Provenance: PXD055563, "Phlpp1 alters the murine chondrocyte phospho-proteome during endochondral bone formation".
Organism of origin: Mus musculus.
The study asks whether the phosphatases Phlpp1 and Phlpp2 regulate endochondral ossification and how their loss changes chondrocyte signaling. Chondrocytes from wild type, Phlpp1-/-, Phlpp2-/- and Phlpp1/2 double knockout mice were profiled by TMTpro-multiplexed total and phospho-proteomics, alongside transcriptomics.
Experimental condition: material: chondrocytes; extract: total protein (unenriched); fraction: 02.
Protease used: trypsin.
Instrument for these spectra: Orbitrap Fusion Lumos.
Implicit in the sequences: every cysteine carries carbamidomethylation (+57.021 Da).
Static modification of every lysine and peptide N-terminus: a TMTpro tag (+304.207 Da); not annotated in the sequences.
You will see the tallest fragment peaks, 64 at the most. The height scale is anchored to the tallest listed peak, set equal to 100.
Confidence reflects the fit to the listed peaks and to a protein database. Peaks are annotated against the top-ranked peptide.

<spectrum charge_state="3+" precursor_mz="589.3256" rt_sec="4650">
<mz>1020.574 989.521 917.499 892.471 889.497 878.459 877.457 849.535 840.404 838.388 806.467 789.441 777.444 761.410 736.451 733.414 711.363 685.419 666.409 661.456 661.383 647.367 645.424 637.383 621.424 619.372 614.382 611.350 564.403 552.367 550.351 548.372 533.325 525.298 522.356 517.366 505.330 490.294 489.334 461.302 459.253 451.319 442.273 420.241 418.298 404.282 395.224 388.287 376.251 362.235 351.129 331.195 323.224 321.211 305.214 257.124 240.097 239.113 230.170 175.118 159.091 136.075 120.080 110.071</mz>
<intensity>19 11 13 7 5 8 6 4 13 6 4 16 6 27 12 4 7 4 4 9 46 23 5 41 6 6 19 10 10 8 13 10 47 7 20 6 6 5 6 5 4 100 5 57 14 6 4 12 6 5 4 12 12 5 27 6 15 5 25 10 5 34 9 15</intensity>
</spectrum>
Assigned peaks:
- Y immonium, 136.075
- tag ion, 305.214
- b1, 420.241
- y1, 451.319
- a2, 505.330
- b2, 533.325
- y2, 614.382
- a3, 619.372
- b3, 647.367
- a4, 733.414
- b4, 761.410
- y3, 777.444
- y4, 892.471
- b6, 989.521
Proposed peptide: DINNIDYYK
Probability correct: 99%
Chemical formula: C68[13C]14H126N14[15N]4O24; Error: +0.4 ppm; Matched intensity: 42%; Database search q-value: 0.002; Observed mass: 1764.955 Da; Residues whose order the peaks leave open: none